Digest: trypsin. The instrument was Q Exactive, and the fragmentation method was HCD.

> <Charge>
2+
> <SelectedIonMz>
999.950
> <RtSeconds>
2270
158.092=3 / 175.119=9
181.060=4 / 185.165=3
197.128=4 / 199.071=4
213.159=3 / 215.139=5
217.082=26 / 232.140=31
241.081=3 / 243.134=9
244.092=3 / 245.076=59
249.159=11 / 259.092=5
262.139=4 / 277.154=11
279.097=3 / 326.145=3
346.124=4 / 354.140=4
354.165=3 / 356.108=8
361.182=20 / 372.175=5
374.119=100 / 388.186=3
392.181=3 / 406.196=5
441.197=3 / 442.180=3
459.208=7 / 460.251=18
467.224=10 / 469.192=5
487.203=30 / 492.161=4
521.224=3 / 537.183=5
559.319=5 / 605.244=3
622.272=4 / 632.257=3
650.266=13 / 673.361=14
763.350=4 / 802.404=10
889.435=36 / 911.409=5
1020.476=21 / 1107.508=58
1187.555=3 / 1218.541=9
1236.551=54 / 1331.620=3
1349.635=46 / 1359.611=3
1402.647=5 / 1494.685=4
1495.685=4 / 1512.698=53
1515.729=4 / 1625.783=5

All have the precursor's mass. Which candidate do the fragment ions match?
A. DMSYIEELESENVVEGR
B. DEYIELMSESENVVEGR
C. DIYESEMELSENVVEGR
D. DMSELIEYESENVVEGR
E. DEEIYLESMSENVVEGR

E, DEEIYLESMSENVVEGR. How many b and y ions does each candidate match? 8 for A, 14 for B, 10 for C, 8 for D and 19 for E.

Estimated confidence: 0.99
Peak assignments: y(1)-NH3 = 158.09; y(1) = 175.12; internal EI-CO = 215.14; a(2) = 217.08; y(2) = 232.14; internal EE-H2O = 241.08; internal EI = 243.13; internal EN = 244.09; b(2) = 245.08; internal IY-CO = 249.16; internal EE = 259.09; internal IY = 277.15; a(3) = 346.12; internal EEI-H2O = 354.17; b(3)-H2O = 356.11; y(3) = 361.18; internal EEI = 372.18; b(3) = 374.12; internal EIY-H2O = 388.19; internal EIY = 406.20; a(4) = 459.21; y(4) = 460.25; b(4)-H2O = 469.19; b(4) = 487.20; y(5) = 559.32; a(5) = 622.27; b(5)-H2O = 632.26; b(5) = 650.27; y(6) = 673.36; b(6) = 763.35; y(7) = 802.40; y(8) = 889.44; y(9) = 1020.48; y(10) = 1107.51; y(11)-H2O = 1218.54; y(11) = 1236.55; y(12)-H2O = 1331.62; y(12) = 1349.64; y(13)-H2O = 1494.69; y(13)-H2O 13C = 1495.69; y(13) = 1512.70; y(14) = 1625.78